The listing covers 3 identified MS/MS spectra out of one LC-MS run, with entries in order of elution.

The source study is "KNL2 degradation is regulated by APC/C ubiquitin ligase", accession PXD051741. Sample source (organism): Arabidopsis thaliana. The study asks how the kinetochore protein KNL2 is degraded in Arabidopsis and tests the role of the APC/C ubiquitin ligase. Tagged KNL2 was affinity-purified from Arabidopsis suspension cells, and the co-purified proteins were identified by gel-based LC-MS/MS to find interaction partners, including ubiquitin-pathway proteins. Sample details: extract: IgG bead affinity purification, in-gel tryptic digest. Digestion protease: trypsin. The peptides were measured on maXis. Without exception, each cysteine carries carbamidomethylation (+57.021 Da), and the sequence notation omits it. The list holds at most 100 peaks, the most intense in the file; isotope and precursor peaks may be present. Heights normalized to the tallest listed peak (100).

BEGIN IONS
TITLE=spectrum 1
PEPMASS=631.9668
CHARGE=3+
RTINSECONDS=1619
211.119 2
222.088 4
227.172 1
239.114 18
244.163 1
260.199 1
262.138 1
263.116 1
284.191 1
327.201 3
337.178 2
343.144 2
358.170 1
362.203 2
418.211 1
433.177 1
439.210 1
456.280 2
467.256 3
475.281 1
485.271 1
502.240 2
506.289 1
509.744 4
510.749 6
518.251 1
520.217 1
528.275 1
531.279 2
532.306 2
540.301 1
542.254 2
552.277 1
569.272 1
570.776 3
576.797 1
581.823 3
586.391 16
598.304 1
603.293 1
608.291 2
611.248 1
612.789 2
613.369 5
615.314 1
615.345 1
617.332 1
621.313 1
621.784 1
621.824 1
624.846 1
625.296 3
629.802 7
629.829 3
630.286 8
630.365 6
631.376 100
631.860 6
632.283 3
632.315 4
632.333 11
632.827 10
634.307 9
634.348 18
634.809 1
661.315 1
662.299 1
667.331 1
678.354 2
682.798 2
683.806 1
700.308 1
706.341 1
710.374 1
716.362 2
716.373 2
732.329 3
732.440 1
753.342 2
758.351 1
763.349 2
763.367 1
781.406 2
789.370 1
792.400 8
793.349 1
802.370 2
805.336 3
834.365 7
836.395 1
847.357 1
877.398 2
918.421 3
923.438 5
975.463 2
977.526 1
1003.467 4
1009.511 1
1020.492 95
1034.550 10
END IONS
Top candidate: ILGM[+15.9949]VESGDVNEDESKR, 90%
Backbone bonds with an ion: 8 of 16 | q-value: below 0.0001 | Precursor neutral mass: 1892.879 Da | Order not shown by the fragments: E6-D9, D13-R17
Fragment matches:
m/z 634.31: y5
m/z 834.37: y15^2
m/z 918.42: b9
m/z 732.33: y13^2
m/z 682.80: y12^2
m/z 763.35: y6
m/z 877.40: y7
m/z 227.17: b2
m/z 439.21: y7^2
m/z 284.19: b3

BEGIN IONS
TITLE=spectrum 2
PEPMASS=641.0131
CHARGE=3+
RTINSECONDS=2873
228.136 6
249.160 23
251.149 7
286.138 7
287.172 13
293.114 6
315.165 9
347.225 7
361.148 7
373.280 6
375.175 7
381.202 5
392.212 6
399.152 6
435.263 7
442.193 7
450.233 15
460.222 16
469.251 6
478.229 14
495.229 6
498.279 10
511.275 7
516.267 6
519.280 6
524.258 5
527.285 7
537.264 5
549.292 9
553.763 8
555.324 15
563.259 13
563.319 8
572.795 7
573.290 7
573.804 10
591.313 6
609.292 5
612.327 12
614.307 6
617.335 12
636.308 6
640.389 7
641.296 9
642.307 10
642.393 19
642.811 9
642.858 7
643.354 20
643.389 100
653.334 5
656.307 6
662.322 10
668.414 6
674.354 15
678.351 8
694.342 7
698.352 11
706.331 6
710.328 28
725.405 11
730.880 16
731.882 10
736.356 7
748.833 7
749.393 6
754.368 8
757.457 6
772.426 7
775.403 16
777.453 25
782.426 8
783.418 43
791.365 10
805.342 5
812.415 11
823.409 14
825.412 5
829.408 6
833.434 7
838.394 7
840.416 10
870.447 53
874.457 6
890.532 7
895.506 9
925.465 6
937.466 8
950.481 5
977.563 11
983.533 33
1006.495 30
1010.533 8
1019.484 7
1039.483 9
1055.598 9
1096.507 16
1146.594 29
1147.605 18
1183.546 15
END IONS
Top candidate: ALIYGTGVYLSPMHASLK, 90%
Backbone bonds with an ion: 9 of 17 | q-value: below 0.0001 | Precursor neutral mass: 1920.017 Da | Order not shown by the fragments: G5-V8, P12-M13, H14-A15, S16-K18
Fragment matches:
m/z 870.45: y8
m/z 783.42: y7
m/z 983.53: y9
m/z 1146.59: y10
m/z 1147.61: y10 M+1
m/z 730.88: y14^2
m/z 555.32: y5
m/z 617.34: y17^3
m/z 812.42: y15^2
m/z 573.80: y10^2
m/z 315.17: internal GTGV
m/z 347.23: y3
m/z 392.21: y7^2

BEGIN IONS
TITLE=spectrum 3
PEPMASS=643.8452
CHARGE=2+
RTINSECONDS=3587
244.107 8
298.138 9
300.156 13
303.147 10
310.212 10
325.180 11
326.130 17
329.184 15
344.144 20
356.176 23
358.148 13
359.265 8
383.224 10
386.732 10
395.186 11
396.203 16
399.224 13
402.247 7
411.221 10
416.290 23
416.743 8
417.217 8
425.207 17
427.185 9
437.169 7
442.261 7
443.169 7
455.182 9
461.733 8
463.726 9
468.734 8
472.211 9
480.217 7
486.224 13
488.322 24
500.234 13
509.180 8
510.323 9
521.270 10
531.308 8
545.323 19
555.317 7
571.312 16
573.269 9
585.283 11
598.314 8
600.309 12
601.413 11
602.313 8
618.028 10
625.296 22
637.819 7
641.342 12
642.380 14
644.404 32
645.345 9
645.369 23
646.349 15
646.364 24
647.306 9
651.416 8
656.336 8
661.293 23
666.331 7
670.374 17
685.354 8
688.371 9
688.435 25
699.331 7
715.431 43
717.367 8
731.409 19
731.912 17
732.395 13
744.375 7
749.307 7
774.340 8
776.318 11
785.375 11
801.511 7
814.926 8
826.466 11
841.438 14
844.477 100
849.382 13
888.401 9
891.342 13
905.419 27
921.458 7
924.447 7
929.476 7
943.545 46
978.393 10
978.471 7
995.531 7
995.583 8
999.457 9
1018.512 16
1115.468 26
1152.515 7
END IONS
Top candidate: EDVVEAVEGIVK, 99%
Backbone bonds with an ion: 6 of 11 | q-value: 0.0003 | Precursor neutral mass: 1285.676 Da | Order not shown by the fragments: E1-V3, A6-V7, I10-K12
Fragment matches:
m/z 844.48: y8
m/z 943.55: y9
m/z 715.43: y7
m/z 416.29: y4
m/z 344.14: b3
m/z 545.32: y5
m/z 425.21: b4-H2O
m/z 326.13: b3-H2O
m/z 300.16: internal VEA
m/z 399.22: internal VVEA
m/z 826.47: y8-H2O
m/z 359.27: y3